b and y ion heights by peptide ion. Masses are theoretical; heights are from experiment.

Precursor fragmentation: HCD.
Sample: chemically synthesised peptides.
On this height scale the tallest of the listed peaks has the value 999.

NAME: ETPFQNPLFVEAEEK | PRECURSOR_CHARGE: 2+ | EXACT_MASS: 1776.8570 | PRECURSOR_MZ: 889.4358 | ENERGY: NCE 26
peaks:
147.11 (24) [y1]
231.10 (40) [b2]
276.16 (44) [y2]
328.15 (8) [b3]
405.20 (29) [y3]
475.22 (21) [b4]
476.24 (69) [y4]
531.28 (13) [y9++]
603.28 (33) [b5]
605.28 (137) [y5]
652.33 (39) [y11++]
704.35 (143) [y6]
717.32 (40) [b6]
725.86 (19) [y12++]
774.39 (999) [y13++]
824.91 (28) [y14++]
851.41 (124) [y7]
927.46 (11) [b8]
964.50 (35) [y8]
1061.55 (646) [y9]
1074.53 (9) [b9]
1173.59 (8) [b10]
1175.59 (313) [y10]
1303.65 (124) [y11]
1450.72 (40) [y12]
1547.77 (54) [y13]
//

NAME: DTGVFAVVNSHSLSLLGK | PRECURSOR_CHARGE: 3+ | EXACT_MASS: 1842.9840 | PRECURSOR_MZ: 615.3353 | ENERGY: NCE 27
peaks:
147.11 (51) [y1]
204.13 (95) [y2]
217.08 (167) [b2]
274.10 (199) [b3]
317.22 (71) [y3]
373.17 (163) [b4]
430.30 (22) [y4]
517.33 (29) [y5]
520.24 (36) [b5]
528.30 (74) [y10++]
577.83 (178) [y11++]
627.36 (251) [y12++]
630.42 (31) [y6]
662.88 (352) [y13++]
717.45 (22) [y7]
736.42 (999) [y14++]
785.95 (71) [y15++]
814.46 (373) [y16++]
849.45 (107) [b17++]
854.51 (33) [y8]
941.54 (52) [y9]
1055.58 (82) [y10]
1154.65 (73) [y11]
//

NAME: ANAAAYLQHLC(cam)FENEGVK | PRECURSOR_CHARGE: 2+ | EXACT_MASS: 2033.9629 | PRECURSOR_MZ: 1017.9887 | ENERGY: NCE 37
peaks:
147.11 (300) [y1]
186.09 (731) [b2]
246.18 (84) [y2]
257.12 (999) [b3]
303.20 (283) [y3]
328.16 (468) [b4]
399.20 (219) [b5]
432.25 (122) [y4]
470.74 (8) [b9++]
546.29 (150) [y5]
562.26 (115) [b6]
616.79 (50) [y10++]
675.33 (145) [y6]
675.35 (145) [b7]
803.40 (19) [b8]
822.40 (119) [y7]
940.46 (70) [b9]
982.43 (211) [y8]
1053.55 (38) [b10]
1095.51 (174) [y9]
1213.58 (27) [b11]
1232.57 (158) [y10]
1360.63 (53) [y11]
1360.65 (53) [b12]
1473.72 (40) [y12]
1489.69 (9) [b13]
1707.82 (18) [y14]
//

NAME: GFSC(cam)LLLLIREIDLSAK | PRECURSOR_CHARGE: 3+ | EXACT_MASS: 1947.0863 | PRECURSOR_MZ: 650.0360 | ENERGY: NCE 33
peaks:
147.11 (276) [y1]
205.10 (314) [b2]
218.15 (163) [y2]
292.13 (78) [b3]
305.18 (215) [y3]
418.27 (388) [y4]
452.16 (24) [b4]
466.26 (46) [y8++]
522.81 (92) [y9++]
533.29 (89) [y5]
579.35 (196) [y10++]
635.89 (440) [y11++]
646.38 (26) [y6]
692.43 (591) [y12++]
748.97 (676) [y13++]
775.42 (29) [y7]
791.41 (20) [b7]
828.99 (342) [y14++]
872.51 (999) [y15++]
904.50 (40) [b8]
931.52 (55) [y8]
1044.60 (82) [y9]
1157.69 (93) [y10]
1270.77 (87) [y11]
1383.86 (49) [y12]
//